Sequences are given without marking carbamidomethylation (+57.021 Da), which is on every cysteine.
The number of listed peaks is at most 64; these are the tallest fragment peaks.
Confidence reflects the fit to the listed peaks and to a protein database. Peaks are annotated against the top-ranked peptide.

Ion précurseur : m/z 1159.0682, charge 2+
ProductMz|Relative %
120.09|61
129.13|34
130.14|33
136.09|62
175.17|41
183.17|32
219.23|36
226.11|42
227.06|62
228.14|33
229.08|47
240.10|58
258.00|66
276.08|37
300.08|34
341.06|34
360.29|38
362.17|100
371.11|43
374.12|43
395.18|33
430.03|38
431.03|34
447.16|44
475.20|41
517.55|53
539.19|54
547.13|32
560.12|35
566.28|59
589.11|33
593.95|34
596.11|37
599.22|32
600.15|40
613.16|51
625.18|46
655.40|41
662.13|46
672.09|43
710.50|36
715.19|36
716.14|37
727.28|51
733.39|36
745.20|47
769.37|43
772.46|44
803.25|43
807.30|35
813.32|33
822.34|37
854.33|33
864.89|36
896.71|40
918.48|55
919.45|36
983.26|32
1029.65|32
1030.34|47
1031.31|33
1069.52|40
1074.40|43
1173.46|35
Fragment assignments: 175.17: y1 +R, 447.16: y4 +ASN, 803.25: y7 +LNE, 918.48: y8 +D, 1173.46: y11 +GVV, 362.17: b3 +FVD, 475.20: b4 +L, 1029.65: b9, 229.08: b2-18, 219.23: a2, 919.45: y8 13C
Leading candidate: FVDLLQESPDGVVDLNEASNR
Match probability: 90%
Modified residues: none; Monoisotopic mass: 2316.1234 Da; Intensity explained: 19%; Bond coverage: 8 of 20; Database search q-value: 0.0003; From protein: Transcription factor E2f1 (E2f1, Q27368); Protein positions: 266-286

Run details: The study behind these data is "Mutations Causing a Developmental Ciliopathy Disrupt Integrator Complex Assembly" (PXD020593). Species listed for the study: Drosophila melanogaster and Homo sapiens. Sample details: strain: S2. Enzymatic digestion was performed using trypsin. The spectra were recorded on Orbitrap Fusion. Fragment tolerance: 0.5 m/z.